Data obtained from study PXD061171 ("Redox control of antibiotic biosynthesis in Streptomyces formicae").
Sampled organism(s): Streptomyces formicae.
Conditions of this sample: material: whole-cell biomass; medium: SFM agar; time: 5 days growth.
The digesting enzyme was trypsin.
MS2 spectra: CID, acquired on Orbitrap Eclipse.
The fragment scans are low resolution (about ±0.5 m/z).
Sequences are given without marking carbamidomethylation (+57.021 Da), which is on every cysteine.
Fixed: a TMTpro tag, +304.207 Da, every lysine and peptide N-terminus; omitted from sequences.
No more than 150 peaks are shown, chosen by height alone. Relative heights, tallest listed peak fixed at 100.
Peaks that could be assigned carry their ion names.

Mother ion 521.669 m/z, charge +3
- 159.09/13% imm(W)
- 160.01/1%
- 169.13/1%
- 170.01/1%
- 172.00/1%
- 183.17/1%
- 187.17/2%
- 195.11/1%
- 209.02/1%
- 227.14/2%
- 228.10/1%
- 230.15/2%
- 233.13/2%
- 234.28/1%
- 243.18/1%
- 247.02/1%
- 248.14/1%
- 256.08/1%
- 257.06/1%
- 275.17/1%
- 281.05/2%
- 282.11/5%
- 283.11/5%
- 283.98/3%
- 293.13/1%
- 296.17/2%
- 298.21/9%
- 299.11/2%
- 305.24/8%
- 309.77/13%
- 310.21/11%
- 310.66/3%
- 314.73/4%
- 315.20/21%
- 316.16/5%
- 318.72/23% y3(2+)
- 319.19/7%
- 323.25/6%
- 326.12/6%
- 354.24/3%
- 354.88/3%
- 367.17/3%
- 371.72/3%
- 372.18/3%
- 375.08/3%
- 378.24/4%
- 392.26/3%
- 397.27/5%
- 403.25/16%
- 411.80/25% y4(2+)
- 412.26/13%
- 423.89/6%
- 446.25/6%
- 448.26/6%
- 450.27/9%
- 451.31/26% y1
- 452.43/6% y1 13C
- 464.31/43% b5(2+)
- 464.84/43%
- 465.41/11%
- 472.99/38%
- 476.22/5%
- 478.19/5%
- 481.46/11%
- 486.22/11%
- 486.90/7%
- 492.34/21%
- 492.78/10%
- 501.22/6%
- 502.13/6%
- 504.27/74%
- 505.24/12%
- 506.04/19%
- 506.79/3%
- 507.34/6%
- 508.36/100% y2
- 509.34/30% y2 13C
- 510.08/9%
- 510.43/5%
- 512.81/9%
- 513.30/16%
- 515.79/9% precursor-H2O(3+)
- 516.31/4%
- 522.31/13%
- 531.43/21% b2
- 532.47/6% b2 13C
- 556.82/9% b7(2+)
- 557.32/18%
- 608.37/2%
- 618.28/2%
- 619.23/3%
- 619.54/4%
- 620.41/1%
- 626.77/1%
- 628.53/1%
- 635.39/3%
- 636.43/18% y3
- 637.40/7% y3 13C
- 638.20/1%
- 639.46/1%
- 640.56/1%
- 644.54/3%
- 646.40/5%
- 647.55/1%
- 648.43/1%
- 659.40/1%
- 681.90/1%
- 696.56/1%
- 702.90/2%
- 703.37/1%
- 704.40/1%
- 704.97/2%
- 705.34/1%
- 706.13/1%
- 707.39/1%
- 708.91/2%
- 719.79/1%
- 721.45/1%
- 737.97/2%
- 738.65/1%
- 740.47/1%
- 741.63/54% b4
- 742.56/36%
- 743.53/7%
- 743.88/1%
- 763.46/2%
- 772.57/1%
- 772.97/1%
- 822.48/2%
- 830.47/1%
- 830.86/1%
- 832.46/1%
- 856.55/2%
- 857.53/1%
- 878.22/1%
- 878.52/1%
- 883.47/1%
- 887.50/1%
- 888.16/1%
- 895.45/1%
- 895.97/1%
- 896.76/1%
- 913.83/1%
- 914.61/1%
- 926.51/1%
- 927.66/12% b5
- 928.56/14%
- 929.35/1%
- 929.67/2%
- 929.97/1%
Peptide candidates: {"ILPLWQGK": "fair", "LLPLWQGK": "speculative"}
The I/L forms fit the peaks equally well.